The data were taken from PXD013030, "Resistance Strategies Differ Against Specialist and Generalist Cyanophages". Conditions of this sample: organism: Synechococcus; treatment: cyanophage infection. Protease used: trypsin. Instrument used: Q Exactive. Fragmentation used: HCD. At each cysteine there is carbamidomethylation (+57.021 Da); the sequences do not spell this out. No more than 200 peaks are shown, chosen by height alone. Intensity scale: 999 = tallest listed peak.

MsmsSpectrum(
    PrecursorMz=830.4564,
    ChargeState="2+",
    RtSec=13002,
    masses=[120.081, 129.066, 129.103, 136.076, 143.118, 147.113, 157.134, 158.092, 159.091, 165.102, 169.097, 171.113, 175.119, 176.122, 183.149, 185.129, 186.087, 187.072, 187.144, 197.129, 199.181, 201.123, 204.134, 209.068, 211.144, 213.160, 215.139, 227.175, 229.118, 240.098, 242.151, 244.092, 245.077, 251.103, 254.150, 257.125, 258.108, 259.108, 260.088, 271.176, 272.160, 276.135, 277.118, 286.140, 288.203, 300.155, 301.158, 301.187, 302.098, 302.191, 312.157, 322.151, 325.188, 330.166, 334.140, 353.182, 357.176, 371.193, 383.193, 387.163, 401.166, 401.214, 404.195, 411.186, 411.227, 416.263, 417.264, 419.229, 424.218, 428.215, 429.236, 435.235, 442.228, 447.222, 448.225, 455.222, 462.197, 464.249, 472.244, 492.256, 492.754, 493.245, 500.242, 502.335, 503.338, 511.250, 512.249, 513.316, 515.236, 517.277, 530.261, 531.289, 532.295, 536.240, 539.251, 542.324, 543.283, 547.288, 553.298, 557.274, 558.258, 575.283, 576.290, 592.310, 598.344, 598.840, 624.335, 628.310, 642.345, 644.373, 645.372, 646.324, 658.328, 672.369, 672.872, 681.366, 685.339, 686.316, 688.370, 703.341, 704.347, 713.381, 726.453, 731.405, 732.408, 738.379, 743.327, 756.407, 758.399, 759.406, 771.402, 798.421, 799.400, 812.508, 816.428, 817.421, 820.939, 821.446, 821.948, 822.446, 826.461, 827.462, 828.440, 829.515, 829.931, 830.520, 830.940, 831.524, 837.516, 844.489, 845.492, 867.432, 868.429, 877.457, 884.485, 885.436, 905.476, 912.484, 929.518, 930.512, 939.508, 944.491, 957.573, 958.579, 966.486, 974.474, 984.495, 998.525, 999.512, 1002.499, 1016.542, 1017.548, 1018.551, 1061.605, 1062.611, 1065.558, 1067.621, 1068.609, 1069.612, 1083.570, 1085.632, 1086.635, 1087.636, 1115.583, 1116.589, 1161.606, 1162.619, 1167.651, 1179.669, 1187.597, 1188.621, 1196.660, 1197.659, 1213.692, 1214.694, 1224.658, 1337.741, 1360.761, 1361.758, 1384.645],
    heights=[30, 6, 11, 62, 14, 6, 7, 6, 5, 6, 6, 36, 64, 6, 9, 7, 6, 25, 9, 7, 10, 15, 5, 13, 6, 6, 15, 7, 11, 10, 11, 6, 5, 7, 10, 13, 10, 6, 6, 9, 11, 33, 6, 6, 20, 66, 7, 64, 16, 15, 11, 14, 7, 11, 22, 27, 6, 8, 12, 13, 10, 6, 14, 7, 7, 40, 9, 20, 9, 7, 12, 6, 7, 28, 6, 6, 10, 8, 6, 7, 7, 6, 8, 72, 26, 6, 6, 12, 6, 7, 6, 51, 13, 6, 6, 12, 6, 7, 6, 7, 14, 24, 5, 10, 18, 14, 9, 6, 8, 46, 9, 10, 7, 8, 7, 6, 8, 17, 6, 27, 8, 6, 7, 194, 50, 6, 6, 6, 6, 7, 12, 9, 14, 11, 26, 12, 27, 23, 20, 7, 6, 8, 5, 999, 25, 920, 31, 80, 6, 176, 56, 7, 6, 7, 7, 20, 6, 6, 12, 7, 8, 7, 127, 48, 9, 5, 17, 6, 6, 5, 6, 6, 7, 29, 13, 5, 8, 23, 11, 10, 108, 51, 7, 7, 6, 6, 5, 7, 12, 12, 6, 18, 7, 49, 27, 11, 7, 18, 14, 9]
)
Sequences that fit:
1. LGEFQQLLSLDQLR - very high
Modified residues: none; Monoisotopic mass: 1658.8992 Da; Error: -0.6 ppm; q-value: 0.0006; Observed mass: 1658.898 Da; Termini: one end was not made by the enzyme; Order not fixed by the main ion series: L1-G2
Peaks accounted for: 120.081 is immonium F | 143.118 is a2 | 158.092 is y1-NH3 | 171.113 is b2 | 175.119 is y1 | 176.122 is y1 M+1 | 187.072 is int(GE) | 199.181 is int(LL-CO) | 201.123 is int(LS) | 227.175 is int(LL) | 229.118 is int(LD) | 242.151 is int(QL) | 244.092 is int(DQ) | 257.125 is int(QQ) | 259.108 is int(EF-H2O) | 271.176 is y2-NH3 | 272.160 is a3 | 276.135 is int(FQ) | 277.118 is int(EF) | 288.203 is y2 | 300.155 is b3 | 301.158 is b3 M+1 | 334.140 is int(GEF) | 357.176 is int(LDQ) | 404.195 is int(FQQ) | 416.263 is y3 | 417.264 is y3 M+1 | 419.229 is a4 | 429.236 is int(LSLD) | 447.222 is b4 | 448.225 is b4 M+1 | 462.197 is int(GEFQ) | 517.277 is int(FQQL) | 531.289 is y4 | 532.295 is y4 M+1 | 547.288 is a5 | 557.274 is b5-H2O | 558.258 is b5-NH3 | 575.283 is b5 | 576.290 is b5 M+1 | 598.344 is y10-H2O++ | 598.840 is y10-H2O++ M+1 | 644.373 is y5 | 645.372 is y5 M+1 | 672.369 is y11-NH3++ | 672.872 is y11-NH3++ M+1 | 686.316 is b6-NH3 | 703.341 is b6 | 704.347 is b6 M+1 | 731.405 is y6 | 732.408 is y6 M+1 | 798.421 is b7-H2O | 799.400 is b7-NH3 | 816.428 is b7 | 827.462 is y7-NH3 | 844.489 is y7 | 845.492 is y7 M+1 | 912.484 is b8-NH3 | 929.518 is b8 | 957.573 is y8 | 958.579 is y8 M+1 | 998.525 is b9-H2O | 999.512 is b9-NH3 | 1016.542 is b9 | 1017.548 is b9 M+1 | 1018.551 is b9 M+2 | 1067.621 is y9-H2O | 1068.609 is y9-NH3 | 1069.612 is y9-NH3 M+1 | 1085.632 is y9 | 1086.635 is y9 M+1 | 1087.636 is y9 M+2 | 1196.660 is y10-NH3 | 1197.659 is y10-NH3 M+1 | 1213.692 is y10 | 1214.694 is y10 M+1 | 1360.761 is y11 | 1361.758 is y11 M+1